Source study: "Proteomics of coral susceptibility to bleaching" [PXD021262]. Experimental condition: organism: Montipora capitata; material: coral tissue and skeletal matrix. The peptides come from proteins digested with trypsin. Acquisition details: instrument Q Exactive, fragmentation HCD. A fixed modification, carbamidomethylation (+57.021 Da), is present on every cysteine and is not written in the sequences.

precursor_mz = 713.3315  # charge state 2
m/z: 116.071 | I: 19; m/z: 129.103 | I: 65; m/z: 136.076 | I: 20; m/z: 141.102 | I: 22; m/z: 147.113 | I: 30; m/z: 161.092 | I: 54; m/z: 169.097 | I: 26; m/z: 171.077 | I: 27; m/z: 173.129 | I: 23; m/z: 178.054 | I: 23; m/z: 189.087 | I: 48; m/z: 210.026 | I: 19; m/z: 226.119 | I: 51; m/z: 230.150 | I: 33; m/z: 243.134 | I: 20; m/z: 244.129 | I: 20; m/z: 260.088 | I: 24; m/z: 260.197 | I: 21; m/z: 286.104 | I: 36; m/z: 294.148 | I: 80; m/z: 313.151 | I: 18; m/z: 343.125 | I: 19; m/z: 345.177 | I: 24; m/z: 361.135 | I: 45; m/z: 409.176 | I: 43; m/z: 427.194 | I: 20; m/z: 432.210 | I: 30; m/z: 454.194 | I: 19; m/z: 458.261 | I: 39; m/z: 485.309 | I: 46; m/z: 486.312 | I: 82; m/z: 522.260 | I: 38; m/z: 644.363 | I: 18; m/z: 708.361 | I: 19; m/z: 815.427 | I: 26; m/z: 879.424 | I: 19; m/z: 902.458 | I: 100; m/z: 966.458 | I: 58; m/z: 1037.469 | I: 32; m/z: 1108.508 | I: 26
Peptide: TSDGVSGNSVLDM[Oxidation]K
Certainty: almost certain, 99%
Alternatives: none found
Mods: oxidation on M13 | Chemical formula: C56H96N16O25S | Share of listed intensity explained: 66% | Bond coverage: 9 of 13 | Observed mass: 1424.648 Da
Peak identities:
147.113 → y1
294.148 → y2
409.176 → y3
522.260 → y4
708.361 → y6
879.424 → y8
966.458 → y9
189.087 → b2
361.135 → b4
129.103 → y1-H2O
230.150 → y2-CH4SO
345.177 → y3-CH4SO
458.261 → y4-CH4SO
644.363 → y6-CH4SO
815.427 → y8-CH4SO
902.458 → y9-CH4SO
171.077 → b2-H2O
286.104 → b3-H2O
343.125 → b4-H2O
161.092 → a2
226.119 → GVS-H2O internal
244.129 → GVS internal
260.088 → SDG internal